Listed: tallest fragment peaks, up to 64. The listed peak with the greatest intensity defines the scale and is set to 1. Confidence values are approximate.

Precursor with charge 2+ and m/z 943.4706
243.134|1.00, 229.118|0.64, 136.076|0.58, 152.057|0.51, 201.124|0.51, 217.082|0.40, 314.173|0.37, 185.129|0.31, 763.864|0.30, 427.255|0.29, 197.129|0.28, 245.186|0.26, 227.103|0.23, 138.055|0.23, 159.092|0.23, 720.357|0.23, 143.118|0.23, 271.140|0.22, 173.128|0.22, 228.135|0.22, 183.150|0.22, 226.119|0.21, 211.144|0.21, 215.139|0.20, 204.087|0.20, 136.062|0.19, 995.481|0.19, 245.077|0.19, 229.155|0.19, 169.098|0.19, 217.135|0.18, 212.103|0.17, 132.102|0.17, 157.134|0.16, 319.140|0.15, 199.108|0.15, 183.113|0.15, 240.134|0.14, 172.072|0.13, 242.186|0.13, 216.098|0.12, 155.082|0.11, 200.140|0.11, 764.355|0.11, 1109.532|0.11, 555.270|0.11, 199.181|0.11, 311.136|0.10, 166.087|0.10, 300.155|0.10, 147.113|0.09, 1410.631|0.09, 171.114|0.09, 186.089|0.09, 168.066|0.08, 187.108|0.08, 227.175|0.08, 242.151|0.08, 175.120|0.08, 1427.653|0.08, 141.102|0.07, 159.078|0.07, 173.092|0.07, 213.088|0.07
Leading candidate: SELKDFFQNFGNVVEL (90%)
Calculated mass: 1884.9258 Da; Precursor mass error: +0.5 ppm; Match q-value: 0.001; Source protein: Ras GTPase-activating protein-binding protein 1 (G3bp1, P97855); Protein positions: 352-367; Protein's organism: Mus musculus; Peptide ends: one end was not made by the enzyme; Residues the ladder does not order: S1-E2, L3-F6, F7-Q8, F10-N12, V14-E15
Annotation:
m/z 132.102: y1
m/z 217.082: b2
m/z 720.357: b6
m/z 995.481: b8
m/z 1109.532: b9
m/z 555.270: b9²⁺
m/z 1427.653: b12
m/z 763.864: b13²⁺
m/z 243.134: y2-H2O
m/z 1410.631: b12-NH3
m/z 271.140: internal-GNV
m/z 319.140: internal-NFG

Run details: Source organism: Mus musculus. The sample: strain: NOD; material: pancreatic islets. Protease for the digest: trypsin. Instrument of acquisition: timsTOF. Charge deconvolution was applied to those fragments whose charge was readable.